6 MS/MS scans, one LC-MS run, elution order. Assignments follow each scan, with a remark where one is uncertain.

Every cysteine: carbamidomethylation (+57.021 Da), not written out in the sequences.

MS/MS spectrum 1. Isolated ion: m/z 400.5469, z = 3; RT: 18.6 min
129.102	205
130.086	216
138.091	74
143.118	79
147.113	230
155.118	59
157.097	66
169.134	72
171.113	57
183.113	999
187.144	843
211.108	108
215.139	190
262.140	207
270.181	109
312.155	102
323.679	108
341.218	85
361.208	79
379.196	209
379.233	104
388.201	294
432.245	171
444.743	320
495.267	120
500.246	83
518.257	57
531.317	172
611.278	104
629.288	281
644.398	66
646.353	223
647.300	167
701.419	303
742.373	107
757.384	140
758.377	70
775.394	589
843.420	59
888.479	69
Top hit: E[Dehydrated]VTLEDRLDK
Confidence in the match: medium
Also possible: EVT[Dehydrated]LEDRLDK - very low
The peaks do not settle the modification site.
Species: Bos taurus
Labelled peaks under the best match:
129.102	205	y1-H2O
130.086	216	y1-NH3
138.091	74	?
143.118	79	?
147.113	230	y1
155.118	59	?
157.097	66	?
169.134	72	?
171.113	57	?
183.113	999	a2
187.144	843	TL-CO internal
211.108	108	b2
215.139	190	TL internal
262.140	207	y2
270.181	109	?
312.155	102	b3
323.679	108	y5++
341.218	85	?
361.208	79	?
379.196	209	y6-H2O++
379.233	104	?
388.201	294	y6++
432.245	171	?
444.743	320	y7++
495.267	120	y8++
500.246	83	DRLD internal
518.257	57	b9-H2O++
531.317	172	?
611.278	104	?
629.288	281	?
644.398	66	?
646.353	223	y5
647.300	167	?
701.419	303	?
742.373	107	?
757.384	140	y6-H2O
758.377	70	?
775.394	589	y6
843.420	59	?
888.479	69	y7

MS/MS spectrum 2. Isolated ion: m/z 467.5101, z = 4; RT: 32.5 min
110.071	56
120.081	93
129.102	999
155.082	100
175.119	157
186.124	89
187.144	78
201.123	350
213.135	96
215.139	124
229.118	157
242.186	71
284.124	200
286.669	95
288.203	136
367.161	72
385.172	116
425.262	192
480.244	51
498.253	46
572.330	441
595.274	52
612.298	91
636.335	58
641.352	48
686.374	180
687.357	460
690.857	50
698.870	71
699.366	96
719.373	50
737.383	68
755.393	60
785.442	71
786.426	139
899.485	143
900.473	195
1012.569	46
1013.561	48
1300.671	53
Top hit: VELKPGETLNVNFHLR selected as M+1
Confidence in the match: medium
Also possible: VELKPGETLNVN[Deamidated]FHLR - very low
The 1 Da shift has two readings: isotope or deamidation.
Species: Bos taurus
Labelled peaks under the best match:
110.071	56	immonium H
120.081	93	immonium F
129.102	999	?
155.082	100	PG internal
175.119	157	y1
186.124	89	?
187.144	78	TL-CO internal
201.123	350	a2
213.135	96	y3++
215.139	124	TL internal
229.118	157	b2
242.186	71	LK internal
284.124	200	PGE internal
286.669	95	y4++
288.203	136	y2
367.161	72	?
385.172	116	PGET internal
425.262	192	y3
480.244	51	?
498.253	46	PGETL internal
572.330	441	y4
595.274	52	?
612.298	91	PGETLN internal
636.335	58	?
641.352	48	?
686.374	180	y5
687.357	460	?
690.857	50	?
698.870	71	y12++
699.366	96	y12++ M+1
719.373	50	?
737.383	68	?
755.393	60	?
785.442	71	y6
786.426	139	?
899.485	143	y7
900.473	195	?
1012.569	46	y8
1013.561	48	?
1300.671	53	?

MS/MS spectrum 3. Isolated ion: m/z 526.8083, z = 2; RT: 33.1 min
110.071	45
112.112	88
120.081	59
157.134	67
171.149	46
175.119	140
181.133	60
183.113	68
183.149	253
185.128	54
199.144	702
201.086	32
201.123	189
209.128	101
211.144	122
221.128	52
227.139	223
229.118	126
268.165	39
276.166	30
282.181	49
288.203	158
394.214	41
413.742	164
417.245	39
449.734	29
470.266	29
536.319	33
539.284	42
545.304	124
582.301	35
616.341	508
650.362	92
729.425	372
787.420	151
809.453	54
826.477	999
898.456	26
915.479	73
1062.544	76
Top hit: [Delta:H(2)C(2)]-LSPLAQELR
Confidence in the match: low
Labelled peaks:
110.071	45	?
112.112	88	a1
120.081	59	?
157.134	67	LA-CO internal
171.149	46	?
175.119	140	y1
181.133	60	?
183.113	68	?
183.149	253	PL-CO internal
185.128	54	LA internal
199.144	702	a2
201.086	32	?
201.123	189	?
209.128	101	b2-H2O
211.144	122	PL internal
221.128	52	?
227.139	223	b2
229.118	126	?
268.165	39	?
276.166	30	?
282.181	49	PLA internal
288.203	158	y2
394.214	41	?
413.742	164	y7++
417.245	39	y3
449.734	29	?
470.266	29	?
536.319	33	?
539.284	42	PLAQE internal
545.304	124	y4
582.301	35	?
616.341	508	y5
650.362	92	?
729.425	372	y6
787.420	151	?
809.453	54	y7-NH3
826.477	999	y7
898.456	26	?
915.479	73	?
1062.544	76	?

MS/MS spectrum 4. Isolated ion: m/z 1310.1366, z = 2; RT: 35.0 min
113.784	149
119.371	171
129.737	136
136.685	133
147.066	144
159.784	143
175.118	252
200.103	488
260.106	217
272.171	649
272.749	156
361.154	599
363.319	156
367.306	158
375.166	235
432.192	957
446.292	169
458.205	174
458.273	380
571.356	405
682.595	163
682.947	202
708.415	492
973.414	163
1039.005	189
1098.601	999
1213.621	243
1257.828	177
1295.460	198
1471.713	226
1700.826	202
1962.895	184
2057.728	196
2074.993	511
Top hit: TMQALPYNTQGNSN[Deamidated]NYLHLSVPR
Confidence in the match: high
Matched intensity: 68%; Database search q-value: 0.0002; Species: Bos taurus
Labelled peaks:
113.784	149	?
119.371	171	?
129.737	136	?
136.685	133	?
147.066	144	?
159.784	143	?
175.118	252	y1
200.103	488	QA internal
260.106	217	MQ internal
272.171	649	y2
272.749	156	?
361.154	599	b3
363.319	156	?
367.306	158	?
375.166	235	PYN internal
432.192	957	b4
446.292	169	?
458.205	174	?
458.273	380	y4
571.356	405	y5
682.595	163	?
682.947	202	?
708.415	492	y6
973.414	163	?
1039.005	189	?
1098.601	999	y9
1213.621	243	y10
1257.828	177	?
1295.460	198	?
1471.713	226	y13
1700.826	202	y15
1962.895	184	?
2057.728	196	?
2074.993	511	y18

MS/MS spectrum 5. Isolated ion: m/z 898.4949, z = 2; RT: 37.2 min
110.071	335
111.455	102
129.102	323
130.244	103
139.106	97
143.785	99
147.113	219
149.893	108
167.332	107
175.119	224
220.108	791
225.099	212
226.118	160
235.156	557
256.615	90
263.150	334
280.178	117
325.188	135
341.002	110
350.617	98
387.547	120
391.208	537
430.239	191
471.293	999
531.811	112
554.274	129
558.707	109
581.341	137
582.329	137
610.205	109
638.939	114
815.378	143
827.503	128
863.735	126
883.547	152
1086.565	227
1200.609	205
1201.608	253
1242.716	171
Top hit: [Delta:H(2)C(2)]-VHQYFNVGLIQPGAVK
Confidence in the match: low
Labelled peaks:
110.071	335	immonium H
111.455	102	?
129.102	323	y1-H2O
130.244	103	?
139.106	97	?
143.785	99	?
147.113	219	y1
149.893	108	?
167.332	107	?
175.119	224	?
220.108	791	?
225.099	212	?
226.118	160	QP internal
235.156	557	a2
256.615	90	?
263.150	334	b2
280.178	117	?
325.188	135	PGAV internal
341.002	110	?
350.617	98	?
387.547	120	?
391.208	537	b3
430.239	191	?
471.293	999	y5
531.811	112	?
554.274	129	b4
558.707	109	?
581.341	137	?
582.329	137	y6-NH3
610.205	109	?
638.939	114	?
815.378	143	b6
827.503	128	?
863.735	126	?
883.547	152	?
1086.565	227	?
1200.609	205	?
1201.608	253	?
1242.716	171	y12

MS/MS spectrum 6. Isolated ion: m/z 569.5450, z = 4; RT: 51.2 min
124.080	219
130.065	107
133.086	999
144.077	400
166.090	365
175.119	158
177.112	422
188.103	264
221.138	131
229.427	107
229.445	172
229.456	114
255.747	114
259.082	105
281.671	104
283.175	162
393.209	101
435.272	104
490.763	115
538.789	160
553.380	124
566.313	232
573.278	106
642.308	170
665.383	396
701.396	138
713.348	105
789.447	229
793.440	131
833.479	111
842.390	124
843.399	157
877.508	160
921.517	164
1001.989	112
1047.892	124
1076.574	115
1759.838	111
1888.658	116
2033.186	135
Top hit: IVEGQDAEVGLSPWQVMLFR selected as M+1
Confidence in the match: fairly high
Matched intensity: 25%; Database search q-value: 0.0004; Species: Bos taurus
Labelled peaks:
124.080	219	?
130.065	107	?
133.086	999	?
144.077	400	?
166.090	365	?
175.119	158	y1
177.112	422	?
188.103	264	?
221.138	131	?
229.427	107	?
229.445	172	?
229.456	114	?
255.747	114	?
259.082	105	?
281.671	104	?
283.175	162	?
393.209	101	?
435.272	104	y3
490.763	115	?
538.789	160	y8++
553.380	124	?
566.313	232	y4
573.278	106	?
642.308	170	b6
665.383	396	y5
701.396	138	?
713.348	105	b7
789.447	229	?
793.440	131	y6
833.479	111	?
842.390	124	b8
843.399	157	b8 M+1
877.508	160	?
921.517	164	?
1001.989	112	?
1047.892	124	?
1076.574	115	y8
1759.838	111	?
1888.658	116	?
2033.186	135	?

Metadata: Species sampled: Homo sapiens. The study asks how silencing of the surface molecule CD99 changes the proteome of Ewing sarcoma cells and their extracellular vesicles. Stable CD99-silenced (shRNA) and scrambled-control TC-71 cells were compared by label-free proteomics. This deposit holds the vesicle runs: two variants, each with two biological replicates injected twice. Recorded for this sample: strain: TC-71; material: extracellular vesicles from cell culture medium; health: Ewing sarcoma; medium: IMDM with 10% vesicle-depleted fetal bovine serum; time: 24 h conditioning; extract: RIPA lysate, tryptic digest. Enzyme used for proteolysis: trypsin. The instrument was Q Exactive.